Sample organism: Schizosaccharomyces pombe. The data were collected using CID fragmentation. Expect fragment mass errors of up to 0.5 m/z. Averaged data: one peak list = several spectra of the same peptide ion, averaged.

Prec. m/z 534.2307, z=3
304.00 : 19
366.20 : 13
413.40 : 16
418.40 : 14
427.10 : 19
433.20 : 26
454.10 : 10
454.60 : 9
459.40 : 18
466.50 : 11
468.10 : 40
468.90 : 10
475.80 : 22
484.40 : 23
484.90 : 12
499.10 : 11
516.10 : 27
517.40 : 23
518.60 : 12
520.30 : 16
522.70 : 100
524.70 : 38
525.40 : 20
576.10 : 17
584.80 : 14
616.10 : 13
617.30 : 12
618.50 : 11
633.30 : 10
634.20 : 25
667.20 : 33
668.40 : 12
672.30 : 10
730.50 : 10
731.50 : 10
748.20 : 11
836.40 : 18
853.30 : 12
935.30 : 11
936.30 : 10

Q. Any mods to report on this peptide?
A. No, none.

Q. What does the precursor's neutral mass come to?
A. 1599.670 Da, calculated as (m/z − 1.00728) × 3.

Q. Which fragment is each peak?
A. 468.10 y7(2+) | 667.20 b5 | 433.20 y3 | 634.20 y5 | 517.40 y8(2+) | 484.40 b7(2+) | 304.00 y2 | 427.10 b6(2+) | 520.30 y4 | 584.80 b9(2+) | 853.30 b6 | 748.20 y6

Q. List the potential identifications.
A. DWHEVWNNSEER 0.99

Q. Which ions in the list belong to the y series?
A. y2, y3, y4, y5, y6, y7 and y8.

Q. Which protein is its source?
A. Brefeldin A resistance protein (bfr1, P41820), residues 1153 to 1164.

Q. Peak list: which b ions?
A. b5, b6, b7 and b9.